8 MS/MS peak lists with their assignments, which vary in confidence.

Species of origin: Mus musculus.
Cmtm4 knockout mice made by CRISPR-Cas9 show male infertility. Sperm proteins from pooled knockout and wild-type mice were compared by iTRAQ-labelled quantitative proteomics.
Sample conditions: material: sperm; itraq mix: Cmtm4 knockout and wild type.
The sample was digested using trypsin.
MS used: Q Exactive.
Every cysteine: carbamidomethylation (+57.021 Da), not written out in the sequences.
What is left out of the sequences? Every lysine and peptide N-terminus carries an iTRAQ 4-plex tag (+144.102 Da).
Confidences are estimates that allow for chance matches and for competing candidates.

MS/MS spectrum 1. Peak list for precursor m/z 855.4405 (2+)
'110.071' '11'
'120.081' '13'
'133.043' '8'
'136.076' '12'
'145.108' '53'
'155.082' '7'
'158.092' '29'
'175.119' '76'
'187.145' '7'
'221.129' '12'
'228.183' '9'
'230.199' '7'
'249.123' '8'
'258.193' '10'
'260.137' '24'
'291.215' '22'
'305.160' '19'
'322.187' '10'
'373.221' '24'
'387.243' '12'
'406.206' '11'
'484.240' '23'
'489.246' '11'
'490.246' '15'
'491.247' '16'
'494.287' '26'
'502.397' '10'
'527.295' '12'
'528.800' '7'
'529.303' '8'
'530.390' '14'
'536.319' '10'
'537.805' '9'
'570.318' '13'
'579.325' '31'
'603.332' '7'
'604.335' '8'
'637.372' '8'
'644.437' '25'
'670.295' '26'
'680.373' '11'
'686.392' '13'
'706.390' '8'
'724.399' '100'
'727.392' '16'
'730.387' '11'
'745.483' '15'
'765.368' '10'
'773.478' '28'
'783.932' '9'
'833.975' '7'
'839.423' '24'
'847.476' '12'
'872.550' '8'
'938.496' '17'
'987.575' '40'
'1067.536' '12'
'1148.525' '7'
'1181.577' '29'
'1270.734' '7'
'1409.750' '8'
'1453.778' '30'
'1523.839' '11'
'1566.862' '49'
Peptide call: no confident match

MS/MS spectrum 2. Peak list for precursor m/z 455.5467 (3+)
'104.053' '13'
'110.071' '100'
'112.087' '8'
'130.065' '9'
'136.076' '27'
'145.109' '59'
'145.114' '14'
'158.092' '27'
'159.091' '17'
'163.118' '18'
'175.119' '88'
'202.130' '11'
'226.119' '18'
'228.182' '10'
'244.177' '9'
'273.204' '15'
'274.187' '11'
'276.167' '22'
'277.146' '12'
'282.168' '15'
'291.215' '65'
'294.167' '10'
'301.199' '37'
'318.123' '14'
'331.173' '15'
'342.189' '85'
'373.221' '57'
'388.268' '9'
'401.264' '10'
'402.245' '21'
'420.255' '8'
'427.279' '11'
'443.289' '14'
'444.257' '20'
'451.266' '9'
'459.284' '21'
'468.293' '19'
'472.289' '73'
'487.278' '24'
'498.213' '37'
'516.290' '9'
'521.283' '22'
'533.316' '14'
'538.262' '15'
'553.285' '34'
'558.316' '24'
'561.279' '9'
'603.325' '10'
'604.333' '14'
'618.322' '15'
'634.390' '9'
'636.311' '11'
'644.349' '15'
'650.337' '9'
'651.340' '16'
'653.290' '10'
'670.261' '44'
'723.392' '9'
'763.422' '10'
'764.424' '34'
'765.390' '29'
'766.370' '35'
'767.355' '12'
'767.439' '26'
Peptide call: no peptide assigned

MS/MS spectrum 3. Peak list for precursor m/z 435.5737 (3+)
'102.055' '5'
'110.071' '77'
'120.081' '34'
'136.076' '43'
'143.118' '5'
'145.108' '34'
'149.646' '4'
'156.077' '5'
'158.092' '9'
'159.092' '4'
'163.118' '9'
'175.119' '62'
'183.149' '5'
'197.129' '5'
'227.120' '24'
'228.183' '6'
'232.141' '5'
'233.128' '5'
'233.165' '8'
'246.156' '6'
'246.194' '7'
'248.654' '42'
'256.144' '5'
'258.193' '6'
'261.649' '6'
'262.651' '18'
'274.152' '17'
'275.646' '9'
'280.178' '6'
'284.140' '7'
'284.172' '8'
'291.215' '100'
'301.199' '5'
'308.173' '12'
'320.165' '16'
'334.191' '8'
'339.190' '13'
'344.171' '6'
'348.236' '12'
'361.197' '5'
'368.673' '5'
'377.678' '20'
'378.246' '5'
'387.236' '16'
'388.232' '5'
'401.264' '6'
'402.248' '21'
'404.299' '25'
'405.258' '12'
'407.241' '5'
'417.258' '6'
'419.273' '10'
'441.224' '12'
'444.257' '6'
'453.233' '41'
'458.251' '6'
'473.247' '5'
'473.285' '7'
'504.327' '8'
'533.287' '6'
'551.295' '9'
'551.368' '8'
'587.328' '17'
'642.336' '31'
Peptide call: ELHDDFLK
Chance of being right: 95%
Other possibilities: n/a
Taxon: Mus musculus
Ions assigned: 291.215 is y1; 110.071 is H immonium; 145.108 is cleaved tag; 120.081 is F immonium; 404.299 is y2; 377.678 is b5++; 262.651 is b3++; 274.152 is b1; 320.165 is b4++; 387.236 is b2; 551.368 is y3; 246.156 is a1; 368.673 is b5-H2O++; 102.055 is E immonium

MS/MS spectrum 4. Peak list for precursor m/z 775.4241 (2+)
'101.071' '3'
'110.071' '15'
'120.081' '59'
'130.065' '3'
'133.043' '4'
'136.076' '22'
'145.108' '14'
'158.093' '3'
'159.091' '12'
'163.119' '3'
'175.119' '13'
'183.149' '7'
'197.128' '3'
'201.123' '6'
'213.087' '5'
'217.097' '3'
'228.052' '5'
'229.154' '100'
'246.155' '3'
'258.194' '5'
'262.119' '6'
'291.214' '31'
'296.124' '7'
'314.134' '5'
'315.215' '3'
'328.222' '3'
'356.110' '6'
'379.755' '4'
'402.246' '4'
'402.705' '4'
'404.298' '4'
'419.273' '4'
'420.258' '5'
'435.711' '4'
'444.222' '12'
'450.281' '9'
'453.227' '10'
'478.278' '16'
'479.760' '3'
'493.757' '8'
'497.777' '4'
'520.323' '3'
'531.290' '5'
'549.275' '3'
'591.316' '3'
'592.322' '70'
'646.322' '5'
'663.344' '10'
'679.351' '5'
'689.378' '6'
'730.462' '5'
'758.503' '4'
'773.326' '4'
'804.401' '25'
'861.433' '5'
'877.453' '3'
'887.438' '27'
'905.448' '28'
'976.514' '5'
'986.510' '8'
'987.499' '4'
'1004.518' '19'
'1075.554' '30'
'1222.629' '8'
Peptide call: none found

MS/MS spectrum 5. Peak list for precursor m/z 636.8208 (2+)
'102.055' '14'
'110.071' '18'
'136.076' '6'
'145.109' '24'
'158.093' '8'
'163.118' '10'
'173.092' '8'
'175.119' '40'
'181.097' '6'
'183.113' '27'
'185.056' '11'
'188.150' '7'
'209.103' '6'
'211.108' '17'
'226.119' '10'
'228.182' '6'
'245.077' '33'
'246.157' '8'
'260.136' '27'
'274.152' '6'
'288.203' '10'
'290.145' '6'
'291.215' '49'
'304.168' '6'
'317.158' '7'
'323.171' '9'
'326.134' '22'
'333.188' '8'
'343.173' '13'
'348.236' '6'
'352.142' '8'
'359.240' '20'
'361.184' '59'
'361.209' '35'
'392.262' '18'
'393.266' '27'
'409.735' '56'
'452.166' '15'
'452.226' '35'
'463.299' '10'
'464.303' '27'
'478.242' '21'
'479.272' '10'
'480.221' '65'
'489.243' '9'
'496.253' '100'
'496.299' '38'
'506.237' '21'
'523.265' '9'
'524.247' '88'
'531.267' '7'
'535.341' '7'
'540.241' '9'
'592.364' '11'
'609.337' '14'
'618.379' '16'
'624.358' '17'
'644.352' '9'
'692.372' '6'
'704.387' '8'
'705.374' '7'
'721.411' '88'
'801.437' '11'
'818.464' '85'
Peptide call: unassigned

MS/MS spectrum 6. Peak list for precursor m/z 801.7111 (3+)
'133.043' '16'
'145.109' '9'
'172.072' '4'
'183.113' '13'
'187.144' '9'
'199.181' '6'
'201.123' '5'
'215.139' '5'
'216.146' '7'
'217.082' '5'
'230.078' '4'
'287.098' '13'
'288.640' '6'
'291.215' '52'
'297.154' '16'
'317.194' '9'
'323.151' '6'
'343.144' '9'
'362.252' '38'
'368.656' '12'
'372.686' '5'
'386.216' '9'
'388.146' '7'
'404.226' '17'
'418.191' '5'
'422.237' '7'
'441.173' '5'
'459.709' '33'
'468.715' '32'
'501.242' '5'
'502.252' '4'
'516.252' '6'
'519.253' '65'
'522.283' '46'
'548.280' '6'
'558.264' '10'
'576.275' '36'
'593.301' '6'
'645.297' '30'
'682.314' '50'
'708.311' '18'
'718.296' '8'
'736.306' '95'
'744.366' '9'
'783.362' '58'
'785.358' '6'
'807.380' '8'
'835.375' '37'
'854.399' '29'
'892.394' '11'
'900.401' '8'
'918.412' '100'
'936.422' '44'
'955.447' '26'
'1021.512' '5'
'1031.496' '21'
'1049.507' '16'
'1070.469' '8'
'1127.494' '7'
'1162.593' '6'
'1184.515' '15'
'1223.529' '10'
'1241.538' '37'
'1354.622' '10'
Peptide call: none found

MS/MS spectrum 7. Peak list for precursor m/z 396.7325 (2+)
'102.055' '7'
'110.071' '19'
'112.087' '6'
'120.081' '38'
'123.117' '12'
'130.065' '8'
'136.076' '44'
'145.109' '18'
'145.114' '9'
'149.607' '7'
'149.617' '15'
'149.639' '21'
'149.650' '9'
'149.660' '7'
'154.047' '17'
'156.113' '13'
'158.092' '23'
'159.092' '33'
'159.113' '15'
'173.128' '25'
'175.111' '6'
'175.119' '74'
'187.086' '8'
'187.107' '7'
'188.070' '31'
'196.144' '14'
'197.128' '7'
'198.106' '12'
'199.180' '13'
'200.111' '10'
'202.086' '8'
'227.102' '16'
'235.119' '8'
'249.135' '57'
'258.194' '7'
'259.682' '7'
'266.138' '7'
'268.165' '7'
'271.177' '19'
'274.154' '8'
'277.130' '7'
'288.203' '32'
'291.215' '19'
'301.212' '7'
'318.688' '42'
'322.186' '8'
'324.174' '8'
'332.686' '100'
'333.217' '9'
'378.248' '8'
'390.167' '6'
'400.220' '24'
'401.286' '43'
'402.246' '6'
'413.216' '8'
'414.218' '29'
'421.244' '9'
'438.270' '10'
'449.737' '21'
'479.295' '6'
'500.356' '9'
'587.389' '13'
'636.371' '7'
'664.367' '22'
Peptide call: not identified

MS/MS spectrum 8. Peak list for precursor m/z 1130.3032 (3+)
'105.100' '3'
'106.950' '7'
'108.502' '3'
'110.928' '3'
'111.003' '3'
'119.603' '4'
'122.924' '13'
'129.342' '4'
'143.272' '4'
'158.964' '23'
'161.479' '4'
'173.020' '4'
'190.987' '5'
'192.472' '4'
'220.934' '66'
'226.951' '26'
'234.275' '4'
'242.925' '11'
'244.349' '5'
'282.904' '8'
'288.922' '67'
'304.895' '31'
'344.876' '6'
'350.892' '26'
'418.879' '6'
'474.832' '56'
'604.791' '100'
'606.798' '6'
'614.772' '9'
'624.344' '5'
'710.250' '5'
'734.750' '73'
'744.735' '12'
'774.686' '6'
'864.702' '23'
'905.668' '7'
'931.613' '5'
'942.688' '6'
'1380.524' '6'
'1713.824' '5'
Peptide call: unidentified